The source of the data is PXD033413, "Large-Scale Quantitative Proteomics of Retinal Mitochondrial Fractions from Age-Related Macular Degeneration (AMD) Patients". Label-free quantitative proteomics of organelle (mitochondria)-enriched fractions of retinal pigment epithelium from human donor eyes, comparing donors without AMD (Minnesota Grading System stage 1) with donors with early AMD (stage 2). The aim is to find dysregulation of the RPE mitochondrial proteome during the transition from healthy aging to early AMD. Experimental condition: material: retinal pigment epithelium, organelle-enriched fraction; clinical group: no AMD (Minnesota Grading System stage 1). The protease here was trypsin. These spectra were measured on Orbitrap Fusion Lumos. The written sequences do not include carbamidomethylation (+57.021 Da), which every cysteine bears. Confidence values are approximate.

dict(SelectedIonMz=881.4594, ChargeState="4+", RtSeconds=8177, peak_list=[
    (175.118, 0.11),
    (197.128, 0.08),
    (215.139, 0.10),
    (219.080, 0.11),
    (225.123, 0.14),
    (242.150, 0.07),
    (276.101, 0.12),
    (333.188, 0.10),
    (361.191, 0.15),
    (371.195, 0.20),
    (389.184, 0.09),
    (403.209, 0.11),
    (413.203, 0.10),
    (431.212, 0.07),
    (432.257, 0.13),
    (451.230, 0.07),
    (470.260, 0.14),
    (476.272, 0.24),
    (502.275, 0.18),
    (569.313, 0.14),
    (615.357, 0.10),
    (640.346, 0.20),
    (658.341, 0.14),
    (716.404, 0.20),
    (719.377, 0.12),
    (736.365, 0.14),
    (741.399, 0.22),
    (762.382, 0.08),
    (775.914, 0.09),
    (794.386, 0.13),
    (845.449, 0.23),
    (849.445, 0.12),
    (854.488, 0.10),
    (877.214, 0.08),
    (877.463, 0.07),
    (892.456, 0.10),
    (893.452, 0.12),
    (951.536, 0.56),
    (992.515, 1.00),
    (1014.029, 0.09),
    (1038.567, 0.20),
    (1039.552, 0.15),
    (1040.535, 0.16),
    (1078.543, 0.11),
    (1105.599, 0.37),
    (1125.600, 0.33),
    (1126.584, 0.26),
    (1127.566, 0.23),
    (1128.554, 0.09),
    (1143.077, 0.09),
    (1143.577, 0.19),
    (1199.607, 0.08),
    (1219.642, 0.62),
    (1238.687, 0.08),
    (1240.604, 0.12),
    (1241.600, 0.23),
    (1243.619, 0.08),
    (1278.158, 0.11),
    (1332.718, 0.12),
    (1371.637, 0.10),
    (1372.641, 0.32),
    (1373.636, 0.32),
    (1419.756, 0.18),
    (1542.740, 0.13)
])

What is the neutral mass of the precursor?
3521.808 Da, the result of (m/z minus 1.00728) times 4.

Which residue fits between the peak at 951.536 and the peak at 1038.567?
The gap equals 87.031 and corresponds to serine (S), which has a residue mass of 87.032.

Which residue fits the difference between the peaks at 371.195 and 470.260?
They sit 99.065 apart, and that matches valine (V) (residue mass 99.068).

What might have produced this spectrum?
[+42.0106]-SIQVEHPAGGYKKLFETVEELSSPLTAHVTGR
Estimated confidence: almost certain, 99%
Other possibilities: -

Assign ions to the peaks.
[(175.12, "y1"), (215.14, "a2"), (225.12, "b2-H2O"), (333.19, "y3"), (371.20, "b3"), (432.26, "y4"), (470.26, "b4"), (476.27, "y9^2"), (569.31, "y5"), (640.35, "y6"), (658.34, "y18^3"), (719.38, "b13^2"), (736.37, "b6"), (741.40, "y7"), (762.38, "b20^3"), (775.91, "b14^2"), (849.45, "b15^2"), (854.49, "y8"), (877.21, "precursor-NH3^4"), (877.46, "precursor-NH3^4 isotope"), (951.54, "y9"), (1014.03, "b18^2"), (1038.57, "y10"), (1078.54, "b19^2"), (1125.60, "y11"), (1143.08, "b20^2"), (1143.58, "b20^2 isotope"), (1199.61, "b21^2"), (1238.69, "y12"), (1419.76, "b13-H2O")]

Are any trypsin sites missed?
2 (after K12 and K13).